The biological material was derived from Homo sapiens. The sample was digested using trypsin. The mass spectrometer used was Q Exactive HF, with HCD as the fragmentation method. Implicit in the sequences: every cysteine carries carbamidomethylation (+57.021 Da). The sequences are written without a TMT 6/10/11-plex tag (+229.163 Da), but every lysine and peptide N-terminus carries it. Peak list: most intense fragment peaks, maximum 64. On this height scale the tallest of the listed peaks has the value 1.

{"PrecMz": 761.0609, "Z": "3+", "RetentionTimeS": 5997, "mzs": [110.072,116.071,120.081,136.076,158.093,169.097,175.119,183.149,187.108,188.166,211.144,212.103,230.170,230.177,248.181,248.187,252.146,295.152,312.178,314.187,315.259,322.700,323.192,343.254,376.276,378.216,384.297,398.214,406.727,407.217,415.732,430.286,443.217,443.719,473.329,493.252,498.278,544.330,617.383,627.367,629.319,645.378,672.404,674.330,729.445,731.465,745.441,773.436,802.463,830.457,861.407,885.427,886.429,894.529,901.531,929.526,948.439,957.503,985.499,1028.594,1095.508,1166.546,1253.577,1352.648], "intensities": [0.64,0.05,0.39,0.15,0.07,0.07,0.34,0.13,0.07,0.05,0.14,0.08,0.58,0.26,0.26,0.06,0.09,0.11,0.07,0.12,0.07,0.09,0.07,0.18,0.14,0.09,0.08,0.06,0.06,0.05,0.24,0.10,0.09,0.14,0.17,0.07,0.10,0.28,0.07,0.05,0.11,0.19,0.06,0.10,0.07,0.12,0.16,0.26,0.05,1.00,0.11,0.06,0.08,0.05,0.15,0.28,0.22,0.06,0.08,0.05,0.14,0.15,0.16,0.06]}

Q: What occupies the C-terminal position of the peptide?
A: Arginine [R].

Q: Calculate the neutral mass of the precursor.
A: Take the m/z, subtract 1.00728, multiply what remains by 3, and you get 2280.161 Da.

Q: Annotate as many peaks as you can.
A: y1 +R (175.119) | y2 +H (312.178) | y4 +SV (498.278) | y5 +M (629.319) | y7 +TM (861.407) | y8 +S (948.439) | y9 +F (1095.508) | y10 +A (1166.546) | y11 +S (1253.577) | y12 +V (1352.648) | b1 +L (343.254) | b2 +S (430.286) | b3 +N (544.330) | b4 +T (645.378) | b5 +Q (773.436) | b6 +G (830.457) | b7 +V (929.526) | b8 +V (1028.594) | y1-NH3 (158.093) | y2-NH3 (295.152) | b4-H2O (627.367) | a1 (315.259) | a4 (617.383) | a5 (745.441) | a6 (802.463) | a7 (901.531) | internal VS-H2O (169.097) | internal VS (187.108) | H immonium (110.072) | F immonium (120.081) | tag ion (230.170)

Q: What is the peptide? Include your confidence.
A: LSNTQGVVSAFSTMMSVHR (almost certain, 99%)

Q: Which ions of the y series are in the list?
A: y1, y2, y4, y5, y7, y8, y9, y10, y11 and y12.